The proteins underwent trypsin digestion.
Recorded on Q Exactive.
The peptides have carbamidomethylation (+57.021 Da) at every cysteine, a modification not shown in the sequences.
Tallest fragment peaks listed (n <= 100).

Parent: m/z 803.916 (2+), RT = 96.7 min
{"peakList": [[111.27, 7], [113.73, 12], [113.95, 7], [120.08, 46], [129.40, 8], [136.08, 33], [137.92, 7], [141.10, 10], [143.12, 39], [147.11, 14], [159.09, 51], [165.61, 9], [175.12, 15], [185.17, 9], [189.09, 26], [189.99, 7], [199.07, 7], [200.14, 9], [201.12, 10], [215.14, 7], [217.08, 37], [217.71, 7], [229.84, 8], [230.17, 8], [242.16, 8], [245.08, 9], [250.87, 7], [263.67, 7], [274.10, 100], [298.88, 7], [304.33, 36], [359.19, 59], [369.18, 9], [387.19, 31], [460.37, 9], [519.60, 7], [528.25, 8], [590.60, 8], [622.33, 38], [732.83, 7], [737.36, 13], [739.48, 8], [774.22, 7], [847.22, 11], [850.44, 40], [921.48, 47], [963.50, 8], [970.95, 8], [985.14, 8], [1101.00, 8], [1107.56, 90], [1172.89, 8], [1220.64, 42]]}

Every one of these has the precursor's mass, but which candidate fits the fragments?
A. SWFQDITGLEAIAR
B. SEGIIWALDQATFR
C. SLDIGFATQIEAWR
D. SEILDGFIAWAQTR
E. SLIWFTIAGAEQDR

It's B: SEGIIWALDQATFR.

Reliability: 99%
What each peak is:
mz,ion
274.10,b3
1107.56,y9
359.19,a4
159.09,imm. W
921.48,y8
120.08,imm. F
1220.64,y10
850.44,y7
622.33,y5
217.08,b2
387.19,b4
189.09,a2
175.12,y1
737.36,y6
369.18,b4-H2O
199.07,b2-H2O